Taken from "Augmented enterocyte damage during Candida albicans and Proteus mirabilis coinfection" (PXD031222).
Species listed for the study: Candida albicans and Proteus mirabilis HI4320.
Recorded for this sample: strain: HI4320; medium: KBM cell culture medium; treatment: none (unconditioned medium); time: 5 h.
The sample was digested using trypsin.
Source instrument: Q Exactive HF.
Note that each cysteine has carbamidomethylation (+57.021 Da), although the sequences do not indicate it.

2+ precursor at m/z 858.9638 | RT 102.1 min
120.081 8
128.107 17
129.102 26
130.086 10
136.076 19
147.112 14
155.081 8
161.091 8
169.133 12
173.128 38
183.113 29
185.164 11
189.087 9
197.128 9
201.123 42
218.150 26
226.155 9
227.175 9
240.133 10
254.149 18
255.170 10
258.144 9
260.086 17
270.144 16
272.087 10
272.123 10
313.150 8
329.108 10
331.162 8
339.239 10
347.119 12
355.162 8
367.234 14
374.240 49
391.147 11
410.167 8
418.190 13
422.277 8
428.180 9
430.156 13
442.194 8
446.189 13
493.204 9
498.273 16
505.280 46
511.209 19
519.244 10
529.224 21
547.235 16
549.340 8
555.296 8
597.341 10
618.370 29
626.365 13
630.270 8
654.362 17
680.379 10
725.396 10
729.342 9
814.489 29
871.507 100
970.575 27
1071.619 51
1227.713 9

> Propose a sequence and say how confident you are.
VTSSDGVTVGPVLMGVAK (prob. 99%)

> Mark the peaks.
{"y_1-H2O": 129.102, "y_1-NH3": 130.086, "y_1": 147.112, "int GP": 155.081, "int TS-CO": 161.091, "int PV-CO": 169.133, "a_2": 173.128, "b_2-H2O": 183.113, "int TS": 189.087, "int PV": 197.128, "b_2": 201.123, "y_2": 218.150, "int GVT-H2O": 240.133, "int VGP": 254.149, "int GVT": 258.144, "int SDG": 260.086, "b_3-H2O": 270.144, "int DGV": 272.123, "int SSDG": 347.119, "int GPVL": 367.234, "y_4": 374.240, "int TSSD": 391.147, "int PVLMG": 498.273, "y_5": 505.280, "a_6": 519.244, "b_6-H2O": 529.224, "b_6": 547.235, "int PVLMGV": 597.341, "y_6": 618.370, "b_8-H2O": 729.342, "y_8": 814.489, "y_9": 871.507, "y_10": 970.575, "y_11": 1071.619, "y_13": 1227.713}